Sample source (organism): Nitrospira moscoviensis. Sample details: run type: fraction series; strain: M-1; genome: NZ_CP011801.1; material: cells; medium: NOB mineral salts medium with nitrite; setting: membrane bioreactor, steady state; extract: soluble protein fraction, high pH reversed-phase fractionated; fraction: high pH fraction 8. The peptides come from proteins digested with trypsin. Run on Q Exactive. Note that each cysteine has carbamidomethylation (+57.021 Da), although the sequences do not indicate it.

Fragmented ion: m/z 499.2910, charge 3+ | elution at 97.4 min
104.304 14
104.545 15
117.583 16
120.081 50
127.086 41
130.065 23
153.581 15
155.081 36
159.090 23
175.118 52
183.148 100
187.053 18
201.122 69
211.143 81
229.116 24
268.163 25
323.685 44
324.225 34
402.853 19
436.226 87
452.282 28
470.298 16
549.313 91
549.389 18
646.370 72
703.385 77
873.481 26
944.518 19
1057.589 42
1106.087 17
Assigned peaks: 183.148 int(PI-CO), 549.313 y4, 436.226 y3, 211.143 int(PI), 703.385 y6, 646.370 y5, 201.122 a2, 175.118 y1, 120.081 immonium F, 323.685 y5++, 1057.589 y10, 127.086 int(GP-CO), 155.081 int(GP), 324.225 int(PIL), 452.282 int(PILAG), 873.481 y8, 268.163 int(LGP), 229.116 b2, 944.518 y9
Possible peptides:
1. VEPILAGLGPLFNR [very strong]
Mods: none
Monoisotopic mass: 1494.8558 Da
Precursor error: -3.1 ppm
Backbone bonds with an ion: 9 of 13
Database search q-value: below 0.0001
Protein: Nitrogen regulatory protein P-II (glnB, A0A0K2GFB2)
Taxon: Nitrospira moscoviensis
Measured neutral mass: 1494.851 Da
Stretches of unproven order: V1-E2, P3-I4, G7-L8, F12-N13